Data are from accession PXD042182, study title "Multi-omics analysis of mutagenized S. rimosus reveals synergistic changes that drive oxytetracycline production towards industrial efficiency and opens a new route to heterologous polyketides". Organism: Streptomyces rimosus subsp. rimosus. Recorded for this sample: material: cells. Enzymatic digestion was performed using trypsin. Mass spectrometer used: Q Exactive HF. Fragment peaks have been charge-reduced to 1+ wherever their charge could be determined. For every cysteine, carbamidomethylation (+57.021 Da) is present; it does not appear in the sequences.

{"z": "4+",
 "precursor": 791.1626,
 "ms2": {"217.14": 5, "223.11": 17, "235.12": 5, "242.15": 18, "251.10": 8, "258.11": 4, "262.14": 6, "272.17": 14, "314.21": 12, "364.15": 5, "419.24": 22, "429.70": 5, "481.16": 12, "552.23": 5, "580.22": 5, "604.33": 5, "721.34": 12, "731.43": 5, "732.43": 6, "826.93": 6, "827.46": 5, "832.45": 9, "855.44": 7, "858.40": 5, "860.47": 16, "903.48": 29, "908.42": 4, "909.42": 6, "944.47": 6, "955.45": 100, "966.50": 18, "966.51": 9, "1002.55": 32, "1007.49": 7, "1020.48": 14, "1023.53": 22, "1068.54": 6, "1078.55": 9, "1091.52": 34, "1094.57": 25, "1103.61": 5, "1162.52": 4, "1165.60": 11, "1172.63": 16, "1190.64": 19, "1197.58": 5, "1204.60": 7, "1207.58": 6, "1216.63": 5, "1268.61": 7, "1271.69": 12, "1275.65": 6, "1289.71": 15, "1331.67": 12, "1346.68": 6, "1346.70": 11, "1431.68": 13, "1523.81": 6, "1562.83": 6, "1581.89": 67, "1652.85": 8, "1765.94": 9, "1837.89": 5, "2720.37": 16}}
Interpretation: SLLQPIIDRPGPWASVYAEIPHSTEDAAK
Probability correct: 0.90
Formula: C143H221N37O44; Intensity explained: 23%; Taxon: Streptomyces rimosus; Observed mass: 3160.621 Da; Termini: one end was not made by the enzyme; Residues the ladder does not order: S1-L3, P5-V16, S23-K29
Explained peaks: 258.11 [int. DAA], 314.21 [b3], 364.15 [int. YAE], 429.70 [y8++], 721.34 [y7], 858.40 [y8], 955.45 [y9], 1068.54 [y10], 1197.58 [y11], 1268.61 [y12], 1431.68 [y13], 2720.37 [y25]